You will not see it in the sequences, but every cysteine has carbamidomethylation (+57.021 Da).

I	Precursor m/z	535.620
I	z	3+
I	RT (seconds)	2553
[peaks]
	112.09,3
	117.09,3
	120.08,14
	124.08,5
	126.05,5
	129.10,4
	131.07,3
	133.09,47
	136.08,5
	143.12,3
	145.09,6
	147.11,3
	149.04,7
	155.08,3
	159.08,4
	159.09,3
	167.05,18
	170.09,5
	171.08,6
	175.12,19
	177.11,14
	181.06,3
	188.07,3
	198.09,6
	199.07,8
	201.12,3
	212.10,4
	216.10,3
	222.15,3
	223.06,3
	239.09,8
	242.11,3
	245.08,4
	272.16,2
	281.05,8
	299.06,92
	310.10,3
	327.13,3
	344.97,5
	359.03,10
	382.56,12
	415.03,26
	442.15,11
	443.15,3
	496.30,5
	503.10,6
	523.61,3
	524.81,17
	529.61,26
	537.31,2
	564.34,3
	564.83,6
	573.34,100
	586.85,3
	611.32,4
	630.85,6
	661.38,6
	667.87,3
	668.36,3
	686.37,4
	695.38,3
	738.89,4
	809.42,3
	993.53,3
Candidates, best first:
1. QSEDPGSLLSLFRR (prob. 99%)
PTMs: none
Bond coverage: 7 of 13
Source protein: Amino acid transporter heavy chain SLC3A2 (SLC3A2, P08195)
Taxon: Homo sapiens
Order not shown by the fragments: S7-R13
Marked peaks: imm(R-NH3) at 112.09; imm(F) at 120.08; y(1) at 175.12; b(2)-H2O at 198.09; b(2)-NH3 at 199.07; b(2) at 216.10; int. PGS at 242.11; b(3)-H2O at 327.13; b(4)-H2O at 442.15; y(8) 2+ at 496.30; y(9) 2+ at 524.81; p-H2O 3+ at 529.61; y(10)-H2O 2+ at 564.34; y(10)-NH3 2+ at 564.83; y(10) 2+ at 573.34; y(11) 2+ at 630.85; y(5)-NH3 at 661.38; y(12)-H2O 2+ at 686.37; y(12) 2+ at 695.38; y(13) 2+ at 738.89

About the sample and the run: Sample organism: Homo sapiens. Recorded for this sample: material: urine; clinical group: healthy; extract: protein fraction (ultrafiltration retentate, digested); fraction: fraction 6; method: LC-MS/MS, Q Exactive. Spectra were acquired by HCD fragmentation.